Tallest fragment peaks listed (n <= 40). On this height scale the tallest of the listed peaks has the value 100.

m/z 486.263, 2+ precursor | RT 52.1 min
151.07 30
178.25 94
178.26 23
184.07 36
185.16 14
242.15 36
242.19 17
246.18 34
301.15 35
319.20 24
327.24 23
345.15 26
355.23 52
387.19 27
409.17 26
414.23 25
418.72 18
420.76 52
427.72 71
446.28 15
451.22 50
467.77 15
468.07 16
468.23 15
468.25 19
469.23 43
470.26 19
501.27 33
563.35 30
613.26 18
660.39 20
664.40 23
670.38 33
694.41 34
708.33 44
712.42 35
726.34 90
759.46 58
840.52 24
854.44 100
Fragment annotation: {"y2": 246.18, "b4": 409.17, "y7²⁺": 414.23, "b8-H2O²⁺": 418.72, "b8²⁺": 427.72, "int GFIK": 446.28, "y5": 563.35, "b6": 613.26, "y6": 664.40, "b7-H2O": 708.33, "b7": 726.34, "b8": 854.44}
Putative peptide: GSYTGFIKV
How sure: 99%
Molecular formula: C46H70N10O13
Calculated mass: 970.5124 Da
Explained intensity: 35%
Cleavages seen: 6 of 8
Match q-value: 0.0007
From protein: Ras association domain-containing protein 1 (RASSF1, Q9NS23)
Position in protein: 162-170
Taxon: Homo sapiens

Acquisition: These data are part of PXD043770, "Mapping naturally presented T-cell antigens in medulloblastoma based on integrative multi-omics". Biological source: Homo sapiens. Undigested sample; no protease applied. Instrument = Orbitrap Fusion Lumos; fragmentation = CID.